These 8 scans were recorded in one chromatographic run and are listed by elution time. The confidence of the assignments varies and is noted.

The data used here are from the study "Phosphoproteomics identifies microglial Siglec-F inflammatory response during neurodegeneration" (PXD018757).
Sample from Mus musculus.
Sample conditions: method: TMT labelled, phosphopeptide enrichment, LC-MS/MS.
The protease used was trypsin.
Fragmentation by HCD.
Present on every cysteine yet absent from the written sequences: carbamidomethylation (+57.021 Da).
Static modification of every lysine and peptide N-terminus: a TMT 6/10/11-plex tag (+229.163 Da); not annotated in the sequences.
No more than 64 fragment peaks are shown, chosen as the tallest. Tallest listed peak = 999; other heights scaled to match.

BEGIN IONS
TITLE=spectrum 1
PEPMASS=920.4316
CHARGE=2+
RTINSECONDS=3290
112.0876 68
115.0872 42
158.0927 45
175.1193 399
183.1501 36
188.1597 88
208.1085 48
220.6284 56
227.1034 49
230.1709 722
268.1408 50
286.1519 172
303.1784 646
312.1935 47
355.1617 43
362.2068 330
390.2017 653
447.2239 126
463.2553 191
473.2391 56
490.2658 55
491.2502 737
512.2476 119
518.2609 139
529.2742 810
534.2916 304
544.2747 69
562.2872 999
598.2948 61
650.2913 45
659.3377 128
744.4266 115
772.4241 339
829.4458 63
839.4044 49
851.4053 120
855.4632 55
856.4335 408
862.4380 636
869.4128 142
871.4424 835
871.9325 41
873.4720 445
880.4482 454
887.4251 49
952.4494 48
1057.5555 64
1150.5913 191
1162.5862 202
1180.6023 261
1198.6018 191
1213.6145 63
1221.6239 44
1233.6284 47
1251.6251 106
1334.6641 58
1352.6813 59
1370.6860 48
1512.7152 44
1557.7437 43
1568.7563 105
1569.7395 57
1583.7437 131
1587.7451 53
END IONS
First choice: CTAPLTPSSS[Phospho]PEQR (fairly high, 95%)
Molecular formula: C70[13C]4H124N20[15N]O29PS
Protein's organism: Mus musculus
Residues whose order the peaks leave open: P7-S8, S9-S10, P11-E12
Explained peaks: 112.0876: R-NH3 immonium | 158.0927: y1-NH3 | 175.1193: y1 | 227.1034: internal-PE | 230.1709: cleaved tag | 286.1519: y2-NH3 | 303.1784: y2 | 312.1935: internal-PLT | 355.1617: internal-PEQ | 362.2068: a1 | 390.2017: b1 | 463.2553: a2 | 473.2391: b2-H2O | 491.2502: b2 | 512.2476: y4-NH3 | 529.2742: y4 | 534.2916: a3 | 544.2747: b3-H2O | 562.2872: b3 | 598.2948: y5-H3PO4 | 659.3377: b4 | 744.4266: a5 | 772.4241: b5 | 855.4632: b6-H2O | 869.4128: y8-H3PO4 | 871.4424: p-H3PO4^2 | 873.4720: b6 | 1057.5555: b8 | 1180.6023: y11-H3PO4 | 1213.6145: b10-H3PO4 | 1251.6251: y12-H3PO4 | 1352.6813: y13-H3PO4

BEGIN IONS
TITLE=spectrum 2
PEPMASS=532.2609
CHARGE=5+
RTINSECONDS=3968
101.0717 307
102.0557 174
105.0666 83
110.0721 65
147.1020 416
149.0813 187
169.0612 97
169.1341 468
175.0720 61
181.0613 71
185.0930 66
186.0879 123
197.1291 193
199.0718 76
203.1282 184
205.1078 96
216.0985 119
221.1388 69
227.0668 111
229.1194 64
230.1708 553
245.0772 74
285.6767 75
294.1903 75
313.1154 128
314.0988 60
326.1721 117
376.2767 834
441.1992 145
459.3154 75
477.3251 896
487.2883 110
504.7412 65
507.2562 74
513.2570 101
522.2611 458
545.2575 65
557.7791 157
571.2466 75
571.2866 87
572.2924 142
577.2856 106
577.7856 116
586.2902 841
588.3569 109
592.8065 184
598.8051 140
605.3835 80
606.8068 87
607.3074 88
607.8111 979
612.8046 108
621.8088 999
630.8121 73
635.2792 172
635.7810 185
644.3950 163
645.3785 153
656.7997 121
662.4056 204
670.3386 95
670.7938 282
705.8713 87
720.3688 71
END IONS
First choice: WAS[Phospho]SREDAGAPVEDSQGQTK (low, 55%); alternatively WASS[Phospho]REDAGAPVEDSQGQTK (low, 40%)
Protein's organism: Mus musculus
Explained peaks for the leading candidate: 101.0717: Q immonium | 102.0557: E immonium | 169.1341: internal-PV-CO | 186.0879: internal-QG | 197.1291: internal-PV | 216.0985: internal-SQ | 227.0668: internal-ED-H2O | 229.1194: internal-VE | 230.1708: cleaved tag | 245.0772: internal-ED | 294.1903: y3-H2O^2 | 326.1721: internal-PVE | 376.2767: y1 | 441.1992: internal-PVED | 459.3154: y2-H2O | 477.3251: y2 | 487.2883: b2 | 522.2611: b7-H3PO4^2 | 557.7791: b8-H3PO4^2 | 571.2466: b7^2 | 586.2902: b9-H3PO4^2 | 588.3569: y3-NH3 | 605.3835: y3 | 621.8088: b10-H3PO4^2 | 635.2792: b9^2 | 635.7810: b9^2 isotope | 644.3950: y4-H2O | 645.3785: y4-NH3 | 662.4056: y4 | 670.3386: b11-H3PO4^2 | 670.7938: b10^2

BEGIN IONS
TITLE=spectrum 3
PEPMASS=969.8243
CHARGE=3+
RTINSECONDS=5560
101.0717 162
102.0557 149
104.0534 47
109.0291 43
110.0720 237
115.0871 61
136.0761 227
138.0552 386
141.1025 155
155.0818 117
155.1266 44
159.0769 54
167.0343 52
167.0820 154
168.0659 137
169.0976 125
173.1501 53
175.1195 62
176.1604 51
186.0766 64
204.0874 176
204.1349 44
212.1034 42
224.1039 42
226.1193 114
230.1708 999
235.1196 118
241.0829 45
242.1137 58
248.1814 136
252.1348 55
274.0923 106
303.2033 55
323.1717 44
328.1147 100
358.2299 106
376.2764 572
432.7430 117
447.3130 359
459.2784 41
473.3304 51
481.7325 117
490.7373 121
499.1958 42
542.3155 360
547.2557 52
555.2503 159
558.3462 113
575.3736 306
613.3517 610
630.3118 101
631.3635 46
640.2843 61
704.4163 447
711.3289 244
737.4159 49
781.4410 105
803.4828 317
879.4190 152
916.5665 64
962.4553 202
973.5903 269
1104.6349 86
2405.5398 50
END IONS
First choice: QTT[Phospho]APATM[Oxidation]STAASGTTMGLVEQAK (medium, 80%)
Explained peaks: 101.0717: Q immonium | 102.0557: E immonium | 104.0534: M immonium | 141.1025: internal-AP-CO | 159.0769: internal-AS | 169.0976: internal-AP | 230.1708: cleaved tag | 358.2299: b1 | 376.2764: y1 | 447.3130: y2 | 459.2784: b2 | 542.3155: b3-H3PO4 | 558.3462: y3-NH3 | 575.3736: y3 | 613.3517: b4-H3PO4 | 704.4163: y4 | 711.3289: b4 | 781.4410: b6-H3PO4 | 803.4828: y5 | 879.4190: b6 | 916.5665: y6 | 962.4553: b7-H2O | 973.5903: y7 | 1104.6349: y8

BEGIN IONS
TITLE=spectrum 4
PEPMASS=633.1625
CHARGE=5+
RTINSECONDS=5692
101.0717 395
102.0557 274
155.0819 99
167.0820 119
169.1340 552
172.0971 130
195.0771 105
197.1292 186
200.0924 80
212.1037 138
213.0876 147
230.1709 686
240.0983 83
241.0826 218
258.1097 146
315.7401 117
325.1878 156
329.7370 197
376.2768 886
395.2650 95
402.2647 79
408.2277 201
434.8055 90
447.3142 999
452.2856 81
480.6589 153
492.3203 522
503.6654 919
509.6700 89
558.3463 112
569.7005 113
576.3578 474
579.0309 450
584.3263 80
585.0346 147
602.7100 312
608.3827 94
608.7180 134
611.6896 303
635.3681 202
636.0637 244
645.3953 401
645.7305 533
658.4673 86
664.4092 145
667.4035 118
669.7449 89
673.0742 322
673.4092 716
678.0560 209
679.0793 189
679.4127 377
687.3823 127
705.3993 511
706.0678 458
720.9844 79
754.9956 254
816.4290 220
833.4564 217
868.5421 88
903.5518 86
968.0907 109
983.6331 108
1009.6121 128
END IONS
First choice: AKPLDVKS[Phospho]PEAQTPVQEEAK (high, 98%)
Molecular formula: C126[13C]16H238N29[15N]4O44P
Protein's organism: Mus musculus
Residues whose order the peaks leave open: A1-K2, P3-L4, V6-K7, S8-E10, T13-V15
Explained peaks: 101.0717: Q immonium | 102.0557: E immonium | 230.1709: cleaved tag | 325.1878: internal-PVQ | 329.7370: b2^2 | 376.2768: y1 | 408.2277: y5-H2O^2 | 434.8055: b4^2 | 447.3142: y2 | 480.6589: b7^3 | 492.3203: b5^2 | 558.3463: y3-H2O | 576.3578: y3 | 611.6896: b10^3 | 635.3681: b11^3 | 658.4673: b2 | 678.0560: b12^3 | 705.3993: y4 | 754.9956: b8-H3PO4^2 | 816.4290: y5-NH3 | 833.4564: y5 | 983.6331: b5

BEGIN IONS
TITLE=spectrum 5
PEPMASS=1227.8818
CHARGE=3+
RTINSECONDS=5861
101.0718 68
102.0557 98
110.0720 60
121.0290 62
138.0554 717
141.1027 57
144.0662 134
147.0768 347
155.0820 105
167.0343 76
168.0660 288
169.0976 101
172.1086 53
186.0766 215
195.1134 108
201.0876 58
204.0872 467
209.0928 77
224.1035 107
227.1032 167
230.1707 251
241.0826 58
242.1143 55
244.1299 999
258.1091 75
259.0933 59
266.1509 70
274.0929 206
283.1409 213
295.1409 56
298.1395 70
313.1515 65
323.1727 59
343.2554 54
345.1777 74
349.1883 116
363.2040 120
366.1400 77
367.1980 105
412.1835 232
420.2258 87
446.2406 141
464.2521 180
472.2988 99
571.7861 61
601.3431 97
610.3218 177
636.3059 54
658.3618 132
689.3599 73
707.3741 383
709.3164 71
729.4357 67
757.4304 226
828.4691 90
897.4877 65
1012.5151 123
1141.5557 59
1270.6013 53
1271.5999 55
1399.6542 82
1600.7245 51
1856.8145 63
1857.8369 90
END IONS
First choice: LEEGVAS[Phospho]DEEEAEGAEPGSAPGQEPEAPPPATPQ (high, 99%)
Molecular formula: C149[13C]4H235N37[15N]O65P
Protein's organism: Mus musculus
Residues whose order the peaks leave open: S7-A27, P29-A31
Explained peaks: 101.0718: Q immonium | 102.0557: E immonium | 147.0768: y1 | 224.1035: internal-PGS-H2O | 227.1032: y2-NH3 | 230.1707: cleaved tag | 242.1143: internal-PGS | 244.1299: y2 | 258.1091: internal-AEG | 266.1509: internal-APP | 283.1409: internal-PGQ | 298.1395: internal-AEP | 313.1515: internal-PGSA | 343.2554: b1 | 345.1777: y3 | 363.2040: internal-APPP | 367.1980: internal-PPAT | 412.1835: internal-PGQE | 464.2521: internal-PPPAT | 472.2988: b2 | 601.3431: b3 | 610.3218: y6 | 658.3618: b4 | 689.3599: y7-H2O | 707.3741: y7 | 729.4357: a5 | 757.4304: b5 | 828.4691: b6 | 897.4877: b7-H3PO4 | 1012.5151: b8-H3PO4 | 1141.5557: b9-H3PO4 | 1270.6013: b10-H3PO4 | 1271.5999: b10-H3PO4 isotope | 1399.6542: b11-H3PO4 | 1856.8145: b16-H3PO4

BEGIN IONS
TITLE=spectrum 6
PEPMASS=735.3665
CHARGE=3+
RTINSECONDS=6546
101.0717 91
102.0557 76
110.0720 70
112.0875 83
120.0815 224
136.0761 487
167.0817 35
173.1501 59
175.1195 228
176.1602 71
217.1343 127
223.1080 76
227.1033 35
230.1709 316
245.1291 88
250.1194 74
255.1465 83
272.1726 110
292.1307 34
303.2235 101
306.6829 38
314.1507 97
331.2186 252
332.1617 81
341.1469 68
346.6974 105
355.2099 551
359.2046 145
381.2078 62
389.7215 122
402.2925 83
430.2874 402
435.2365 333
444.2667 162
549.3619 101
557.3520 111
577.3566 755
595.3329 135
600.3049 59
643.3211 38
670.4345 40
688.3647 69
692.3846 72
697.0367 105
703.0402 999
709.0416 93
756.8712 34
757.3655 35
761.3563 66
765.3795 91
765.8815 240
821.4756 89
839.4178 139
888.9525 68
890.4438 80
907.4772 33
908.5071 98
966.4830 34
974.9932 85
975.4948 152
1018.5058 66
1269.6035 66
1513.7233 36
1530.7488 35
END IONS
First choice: TVFPFSYQES[Phospho]PPRSPR (high, 99%)
Molecular formula: C95[13C]4H148N24[15N]O30P
Protein's organism: Mus musculus
Residues whose order the peaks leave open: P4-F5, Y7-S10, P12-R13
Explained peaks: 101.0717: Q immonium | 102.0557: E immonium | 112.0875: R-NH3 immonium | 120.0815: F immonium | 136.0761: Y immonium | 175.1195: y1 | 217.1343: internal-FP-CO | 230.1709: cleaved tag | 245.1291: internal-FP | 255.1465: y2-NH3 | 272.1726: y2 | 292.1307: internal-YQ | 303.2235: a1 | 306.6829: y5^2 | 314.1507: internal-PFS-H2O | 331.2186: b1 | 332.1617: internal-PFS | 346.6974: y6-NH3^2 | 355.2099: y6^2 | 359.2046: y3 | 389.7215: y7-H3PO4^2 | 402.2925: a2 | 430.2874: b2 | 549.3619: a3 | 577.3566: b3 | 595.3329: y5-NH3 | 643.3211: y11-H3PO4^2 | 692.3846: y6-NH3 | 765.3795: y13-H3PO4^2 | 821.4756: b5 | 907.4772: y8-H3PO4 | 908.5071: b6

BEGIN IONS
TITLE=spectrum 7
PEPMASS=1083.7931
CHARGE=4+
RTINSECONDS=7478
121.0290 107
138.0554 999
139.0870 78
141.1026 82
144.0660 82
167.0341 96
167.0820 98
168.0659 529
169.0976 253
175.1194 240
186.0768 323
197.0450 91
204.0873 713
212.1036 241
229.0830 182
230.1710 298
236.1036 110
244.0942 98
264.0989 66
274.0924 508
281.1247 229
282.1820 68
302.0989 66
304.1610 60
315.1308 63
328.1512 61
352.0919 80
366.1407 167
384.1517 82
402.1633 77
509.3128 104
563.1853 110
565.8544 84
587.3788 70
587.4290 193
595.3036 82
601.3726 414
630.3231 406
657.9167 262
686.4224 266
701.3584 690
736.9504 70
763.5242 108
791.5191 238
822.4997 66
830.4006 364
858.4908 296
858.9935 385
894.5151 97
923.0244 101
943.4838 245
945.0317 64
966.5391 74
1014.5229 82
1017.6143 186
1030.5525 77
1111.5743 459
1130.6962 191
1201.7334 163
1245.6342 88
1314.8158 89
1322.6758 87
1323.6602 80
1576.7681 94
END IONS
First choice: KGFPELALGTQDAGSEGAADDVAPSS[Phospho]PNPALEAPTQER (low, 55%); alternatively KGFPELALGTQDAGS[Phospho]EGAADDVAPSSPNPALEAPTQER (very low, 20%); alternatively KGFPELALGTQDAGSEGAADDVAPS[Phospho]SPNPALEAPTQER (very low, 20%)
Explained peaks for the leading candidate: 141.1026: internal-AP-CO | 169.0976: internal-AP | 175.1194: y1 | 212.1036: internal-PN | 230.1710: cleaved tag | 244.0942: internal-QD | 282.1820: internal-PAL | 302.0989: internal-ADD | 304.1610: y2 | 315.1308: internal-QDA | 352.0919: internal-PSS[Phospho] | 402.1633: internal-GTQD | 509.3128: b5^2 | 563.1853: internal-PSS[Phospho]PN | 565.8544: b6^2 | 587.4290: b1 | 601.3726: b7^2 | 630.3231: y5 | 657.9167: b8^2 | 686.4224: b9^2 | 701.3584: y6 | 736.9504: b10^2 | 763.5242: a3 | 791.5191: b3 | 830.4006: y7 | 858.4908: b12^2 | 858.9935: b12^2 isotope | 943.4838: y8 | 1014.5229: y9 | 1017.6143: b5 | 1030.5525: b16^2 | 1111.5743: y10 | 1130.6962: b6 | 1201.7334: b7 | 1314.8158: b8 | 1322.6758: y12

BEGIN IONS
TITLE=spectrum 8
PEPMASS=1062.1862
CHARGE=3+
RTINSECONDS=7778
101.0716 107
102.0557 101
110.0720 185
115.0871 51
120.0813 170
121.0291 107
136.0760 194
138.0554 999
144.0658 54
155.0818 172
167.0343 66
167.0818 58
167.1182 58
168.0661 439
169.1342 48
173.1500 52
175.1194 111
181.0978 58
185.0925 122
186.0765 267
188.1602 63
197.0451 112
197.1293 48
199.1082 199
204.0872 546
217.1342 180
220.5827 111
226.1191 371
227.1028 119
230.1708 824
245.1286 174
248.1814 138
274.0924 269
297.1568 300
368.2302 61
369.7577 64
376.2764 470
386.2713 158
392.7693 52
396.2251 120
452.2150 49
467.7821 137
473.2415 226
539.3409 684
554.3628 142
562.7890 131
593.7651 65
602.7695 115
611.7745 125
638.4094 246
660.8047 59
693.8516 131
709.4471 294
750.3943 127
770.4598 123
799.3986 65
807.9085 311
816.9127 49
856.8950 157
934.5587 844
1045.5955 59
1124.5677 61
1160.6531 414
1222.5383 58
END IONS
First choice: RVSGGSGSSS[Phospho]S[Phospho]PFLDLTPEPGAAVYK (very low, 10%); alternatively RVS[Phospho]GGSGSSSS[Phospho]PFLDLTPEPGAAVYK (very low, 10%); alternatively RVSGGS[Phospho]GSSSS[Phospho]PFLDLTPEPGAAVYK (very low, 10%); alternatively RVSGGSGSS[Phospho]SS[Phospho]PFLDLTPEPGAAVYK (very low, 10%)
Explained peaks for the leading candidate: 102.0557: E immonium | 120.0813: F immonium | 136.0760: Y immonium | 226.1191: internal-PGA | 230.1708: cleaved tag | 297.1568: internal-PGAA | 376.2764: y1 | 386.2713: b1 | 396.2251: internal-PGAAV | 452.2150: internal-PEPGA | 467.7821: y7^2 | 473.2415: internal-PFLD | 539.3409: y2 | 554.3628: b3-H2O | 638.4094: y3 | 709.4471: y4 | 856.8950: b15-H3PO4^2 | 934.5587: y7 | 1045.5955: y8-H2O | 1160.6531: y9